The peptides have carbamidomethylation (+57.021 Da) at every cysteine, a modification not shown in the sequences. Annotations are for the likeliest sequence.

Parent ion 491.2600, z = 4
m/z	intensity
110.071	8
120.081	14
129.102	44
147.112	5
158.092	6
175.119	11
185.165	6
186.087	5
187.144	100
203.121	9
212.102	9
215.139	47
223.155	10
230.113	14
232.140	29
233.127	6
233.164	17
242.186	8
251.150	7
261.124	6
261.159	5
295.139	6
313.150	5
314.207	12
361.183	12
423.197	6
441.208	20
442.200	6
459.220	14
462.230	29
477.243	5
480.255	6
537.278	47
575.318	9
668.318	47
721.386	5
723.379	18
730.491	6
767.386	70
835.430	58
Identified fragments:
- 175.119: y1
- 232.140: y2
- 361.183: y3
- 462.230: y4
- 575.318: y5
- 835.430: y7
- 230.113: b2
- 459.220: b4
- 158.092: y1-NH3
- 212.102: b2-H2O
- 313.150: b3-H2O
- 441.208: b4-H2O
Peptide: QTTQINAELKPYITEGR
Estimated confidence: fairly high, 90%
Modified residues: none | Monoisotopic mass: 1961.0218 Da | Organism: Homo sapiens | Measured neutral mass: 1961.011 Da | Order taken from the database: Q1-T2, T3-Q4, I5-K10, P11-Y12

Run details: Sample source (organism): Homo sapiens. Proteins were proteolysed with trypsin. For these spectra the fragmentation method was HCD.